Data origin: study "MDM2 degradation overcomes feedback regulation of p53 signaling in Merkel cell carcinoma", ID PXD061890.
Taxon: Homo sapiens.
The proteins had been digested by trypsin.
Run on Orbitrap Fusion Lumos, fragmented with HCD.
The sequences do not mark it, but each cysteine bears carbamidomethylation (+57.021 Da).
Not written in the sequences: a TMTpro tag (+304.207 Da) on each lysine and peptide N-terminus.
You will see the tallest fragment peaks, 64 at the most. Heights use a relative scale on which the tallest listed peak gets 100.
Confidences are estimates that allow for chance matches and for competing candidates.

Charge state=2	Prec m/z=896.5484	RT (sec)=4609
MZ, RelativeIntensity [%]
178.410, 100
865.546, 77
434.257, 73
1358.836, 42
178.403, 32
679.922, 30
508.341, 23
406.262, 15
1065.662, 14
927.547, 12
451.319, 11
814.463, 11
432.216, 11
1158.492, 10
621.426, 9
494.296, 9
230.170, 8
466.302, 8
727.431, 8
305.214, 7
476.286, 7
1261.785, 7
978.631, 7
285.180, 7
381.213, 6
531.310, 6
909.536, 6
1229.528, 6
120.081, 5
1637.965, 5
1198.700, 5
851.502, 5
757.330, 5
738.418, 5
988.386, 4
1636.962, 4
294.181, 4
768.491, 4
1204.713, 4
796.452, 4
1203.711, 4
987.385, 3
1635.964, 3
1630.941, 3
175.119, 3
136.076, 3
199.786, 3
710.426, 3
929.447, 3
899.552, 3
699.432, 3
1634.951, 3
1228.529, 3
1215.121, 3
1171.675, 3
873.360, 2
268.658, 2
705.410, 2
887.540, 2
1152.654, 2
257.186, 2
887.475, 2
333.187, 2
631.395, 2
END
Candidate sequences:
#1 EPPVSLPFLGK 99%
Modifications: only the fixed ones
Elemental formula: C73[13C]14H140N14[15N]4O21
Monoisotopic mass: 1791.0792 Da
Mass error: +1.7 ppm
Bond coverage: 9 of 10
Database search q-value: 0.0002
Source protein: GPI ethanolamine phosphate transferase 3, catalytic subunit (PIGO, Q8TEQ8)
Taxon: Homo sapiens
Observed mass: 1791.082 Da
Residues the ladder does not order: P3-V4
Fragment ions:
451.32: y1+
508.34: y2+
621.43: y3+
768.49: y4+
865.55: y5+
978.63: y6+
1065.66: y7+
1261.79: y9+
631.40: y9++
1358.84: y10+
679.92: y10++
434.26: b1+
531.31: b2+
727.43: b4+
814.46: b5+
927.55: b6+
1171.68: b8+
796.45: b5-H2O+
909.54: b6-H2O+
406.26: a1+
699.43: a4+
899.55: a6+
887.54: parent-H2O++
294.18: PPV internal
381.21: PPVS internal
494.30: PPVSL internal
120.08: F immonium
305.21: whole tag